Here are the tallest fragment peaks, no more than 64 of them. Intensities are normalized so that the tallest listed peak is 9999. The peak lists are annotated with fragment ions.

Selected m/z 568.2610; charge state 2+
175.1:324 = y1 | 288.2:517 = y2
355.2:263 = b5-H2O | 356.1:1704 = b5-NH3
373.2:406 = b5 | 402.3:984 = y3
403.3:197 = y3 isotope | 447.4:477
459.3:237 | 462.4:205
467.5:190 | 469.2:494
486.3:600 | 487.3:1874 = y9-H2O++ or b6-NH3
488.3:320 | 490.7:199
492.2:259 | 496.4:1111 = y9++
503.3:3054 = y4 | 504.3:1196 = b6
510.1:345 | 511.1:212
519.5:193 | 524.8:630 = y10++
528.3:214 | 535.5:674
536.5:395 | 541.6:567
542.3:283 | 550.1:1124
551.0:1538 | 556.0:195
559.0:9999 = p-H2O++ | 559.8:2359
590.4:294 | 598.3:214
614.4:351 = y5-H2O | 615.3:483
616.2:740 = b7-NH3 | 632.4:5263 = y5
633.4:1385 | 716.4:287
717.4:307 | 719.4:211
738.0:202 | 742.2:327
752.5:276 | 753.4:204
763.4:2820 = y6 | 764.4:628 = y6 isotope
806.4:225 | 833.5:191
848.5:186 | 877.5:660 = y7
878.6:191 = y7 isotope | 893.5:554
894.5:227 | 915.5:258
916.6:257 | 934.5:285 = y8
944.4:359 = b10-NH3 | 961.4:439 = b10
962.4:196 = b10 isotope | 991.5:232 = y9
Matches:
1. SGGGNMETNIR, probability 99%
Chemical formula: C43H74N16O18S | Theoretical neutral mass: 1134.5088 Da | Precursor mass error: -1.2 ppm | Share of listed intensity explained: 67% | Order not fixed by the main ion series: none

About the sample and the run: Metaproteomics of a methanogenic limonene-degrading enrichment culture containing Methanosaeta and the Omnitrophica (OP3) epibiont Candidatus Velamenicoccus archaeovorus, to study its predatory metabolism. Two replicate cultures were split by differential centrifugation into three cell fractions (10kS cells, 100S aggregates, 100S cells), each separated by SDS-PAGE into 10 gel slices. Recorded for this sample: run type: fraction series; organism: Methanosaeta and Candidatus Velamenicoccus archaeovorus (enrichment culture); material: cells; medium: methanogenic medium with limonene as carbon source; fraction: gel slice 10. Enzymatic digestion was performed using trypsin. The instrument in this experiment was LTQ Orbitrap Velos; ions were fragmented by CID. MS2 resolution: low (0.5 m/z tolerance).